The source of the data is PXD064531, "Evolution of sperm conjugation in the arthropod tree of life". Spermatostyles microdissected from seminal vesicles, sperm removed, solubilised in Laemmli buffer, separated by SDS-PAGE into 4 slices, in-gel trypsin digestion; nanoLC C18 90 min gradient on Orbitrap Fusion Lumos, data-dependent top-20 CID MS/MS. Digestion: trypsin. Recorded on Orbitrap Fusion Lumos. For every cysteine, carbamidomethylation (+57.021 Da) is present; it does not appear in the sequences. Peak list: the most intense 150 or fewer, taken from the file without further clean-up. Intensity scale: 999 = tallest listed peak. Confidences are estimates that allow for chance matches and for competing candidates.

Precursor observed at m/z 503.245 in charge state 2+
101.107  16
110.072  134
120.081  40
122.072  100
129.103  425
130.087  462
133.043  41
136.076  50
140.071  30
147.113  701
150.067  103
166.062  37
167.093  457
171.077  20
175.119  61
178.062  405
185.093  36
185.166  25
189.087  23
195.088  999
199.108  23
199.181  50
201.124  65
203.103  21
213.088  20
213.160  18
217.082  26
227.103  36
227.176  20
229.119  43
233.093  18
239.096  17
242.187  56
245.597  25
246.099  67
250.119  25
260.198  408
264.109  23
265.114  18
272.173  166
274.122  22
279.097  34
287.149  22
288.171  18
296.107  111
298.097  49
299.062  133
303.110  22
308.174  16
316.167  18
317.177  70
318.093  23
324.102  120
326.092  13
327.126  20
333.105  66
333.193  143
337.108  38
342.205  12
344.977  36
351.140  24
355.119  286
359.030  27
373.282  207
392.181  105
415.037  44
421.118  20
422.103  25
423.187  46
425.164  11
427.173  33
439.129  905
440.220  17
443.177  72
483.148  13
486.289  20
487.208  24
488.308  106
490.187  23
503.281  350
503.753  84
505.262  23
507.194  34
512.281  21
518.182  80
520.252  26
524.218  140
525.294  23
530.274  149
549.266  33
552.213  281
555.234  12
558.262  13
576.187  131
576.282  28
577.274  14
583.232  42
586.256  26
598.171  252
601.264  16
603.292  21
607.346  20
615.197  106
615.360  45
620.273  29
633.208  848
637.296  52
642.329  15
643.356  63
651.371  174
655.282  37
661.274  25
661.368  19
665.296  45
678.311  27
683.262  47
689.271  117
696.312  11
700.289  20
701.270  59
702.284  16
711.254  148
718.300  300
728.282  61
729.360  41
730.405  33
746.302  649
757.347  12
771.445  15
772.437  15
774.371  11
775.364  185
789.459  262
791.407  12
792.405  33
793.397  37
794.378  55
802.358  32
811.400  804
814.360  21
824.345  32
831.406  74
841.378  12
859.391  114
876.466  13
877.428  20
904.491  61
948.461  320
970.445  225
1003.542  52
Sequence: GHCYDLLK
How sure: very high, 99%
Modifications: only the fixed ones
Formula: C44H68N12O13S
Theoretical neutral mass: 1004.4750 Da
Bonds covered: 7 of 7
From protein: Malic enzyme N-terminal domain-containing protein (g.38904, A0A1B6H4G2)
Location: 176-183
Labelled peaks: b2 at 195.088, internal CYD at 439.129, b5 at 633.208, y6 at 811.400, y1 at 147.113, y1-NH3 at 130.087, a2 at 167.093, y1-H2O at 129.103, y2 at 260.198, y7 at 948.461, b3 at 355.119, internal CYDL at 552.213, y3 at 373.282, y5 at 651.371, imm(H) at 110.072, internal HCYD at 576.187, internal CY at 324.102, internal CY-CO at 296.107, y4 at 488.308, b5-H2O at 615.197, internal YDL at 392.181, b4 at 518.182, internal DL-CO at 201.124, b6-H2O at 728.282, y2-H2O at 242.187, y6-NH3 at 794.378, imm(Y) at 136.076, internal LL-CO at 199.181, internal HC at 298.097, internal DL at 229.119, imm(C(cam)) at 133.043, b3-H2O at 337.108, y6-H2O at 793.397, internal YD at 279.097, a4 at 490.187, a3 at 327.126, internal LL at 227.176, imm(K) at 101.107, internal DLL at 342.205